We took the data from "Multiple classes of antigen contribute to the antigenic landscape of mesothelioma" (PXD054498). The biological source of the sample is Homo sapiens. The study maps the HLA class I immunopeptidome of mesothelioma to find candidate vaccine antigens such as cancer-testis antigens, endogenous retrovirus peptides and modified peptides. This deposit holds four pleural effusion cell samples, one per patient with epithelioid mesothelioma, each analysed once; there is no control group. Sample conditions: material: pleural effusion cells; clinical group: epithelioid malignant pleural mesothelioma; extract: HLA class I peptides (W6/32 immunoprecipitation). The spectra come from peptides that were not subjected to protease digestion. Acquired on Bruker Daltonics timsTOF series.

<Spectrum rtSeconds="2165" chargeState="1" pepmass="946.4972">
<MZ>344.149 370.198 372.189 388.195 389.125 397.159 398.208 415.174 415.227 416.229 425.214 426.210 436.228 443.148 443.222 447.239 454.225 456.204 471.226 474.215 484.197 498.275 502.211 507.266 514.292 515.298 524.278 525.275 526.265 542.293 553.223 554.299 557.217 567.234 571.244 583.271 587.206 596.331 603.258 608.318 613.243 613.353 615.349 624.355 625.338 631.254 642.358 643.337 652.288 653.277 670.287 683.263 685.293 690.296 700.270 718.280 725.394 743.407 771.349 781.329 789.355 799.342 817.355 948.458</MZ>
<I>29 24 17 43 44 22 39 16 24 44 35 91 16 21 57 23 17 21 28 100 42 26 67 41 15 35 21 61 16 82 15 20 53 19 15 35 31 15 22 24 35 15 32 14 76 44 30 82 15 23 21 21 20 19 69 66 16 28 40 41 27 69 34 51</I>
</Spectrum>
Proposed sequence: ATNGVVVTW (90%)
Modified residues: none | Theoretical neutral mass: 945.4920 Da | Precursor mass error: -2.2 ppm | Source protein: GATOR2 complex protein WDR24 (WDR24, Q96S15) | Taxon: Homo sapiens
Peak assignments: 344.149 -> b4; 415.227 -> a5; 425.214 -> b5-H2O; 426.210 -> b5-NH3; 443.222 -> b5; 514.292 -> a6; 524.278 -> b6-H2O; 525.275 -> b6-NH3; 542.293 -> b6; 624.355 -> b7-NH3; 642.358 -> y6-H2O; 725.394 -> b8-NH3